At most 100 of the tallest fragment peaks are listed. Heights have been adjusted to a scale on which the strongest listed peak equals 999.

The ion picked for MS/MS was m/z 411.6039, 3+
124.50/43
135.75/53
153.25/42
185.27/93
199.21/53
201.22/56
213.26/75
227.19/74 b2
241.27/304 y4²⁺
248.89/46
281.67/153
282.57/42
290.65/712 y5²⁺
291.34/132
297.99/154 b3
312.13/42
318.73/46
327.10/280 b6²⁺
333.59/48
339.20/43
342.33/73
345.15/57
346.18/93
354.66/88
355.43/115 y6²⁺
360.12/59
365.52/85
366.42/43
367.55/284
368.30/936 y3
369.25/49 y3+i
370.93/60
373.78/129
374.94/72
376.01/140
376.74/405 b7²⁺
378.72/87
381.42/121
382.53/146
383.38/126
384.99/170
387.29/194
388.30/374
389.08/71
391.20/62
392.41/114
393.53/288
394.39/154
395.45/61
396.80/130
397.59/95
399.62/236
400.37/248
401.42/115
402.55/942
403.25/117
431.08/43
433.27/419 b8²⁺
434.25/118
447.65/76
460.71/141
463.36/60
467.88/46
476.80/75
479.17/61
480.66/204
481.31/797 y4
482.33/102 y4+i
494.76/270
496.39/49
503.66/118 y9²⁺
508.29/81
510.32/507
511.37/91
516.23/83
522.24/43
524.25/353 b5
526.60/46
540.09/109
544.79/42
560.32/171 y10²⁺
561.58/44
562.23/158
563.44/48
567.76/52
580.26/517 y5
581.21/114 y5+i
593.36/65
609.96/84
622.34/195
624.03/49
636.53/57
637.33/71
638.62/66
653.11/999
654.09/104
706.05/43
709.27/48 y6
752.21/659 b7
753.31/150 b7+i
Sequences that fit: {"LIALLEVLSQK[+6.0201]": "99%"}
Mods: a heavy SILAC label on K11 | Formula: C51[13C]6H103N13O16 | Theoretical neutral mass: 1231.7847 Da | Share of listed intensity explained: 39% | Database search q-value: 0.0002 | Neutral mass: 1231.790 Da | Residues the ladder does not order: S9-K11

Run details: The sample originates from Mus musculus. Proteins were cut into peptides with trypsin. Instrument for these spectra: LTQ Orbitrap. Low-resolution MS/MS; allow 0.5 m/z on fragment masses.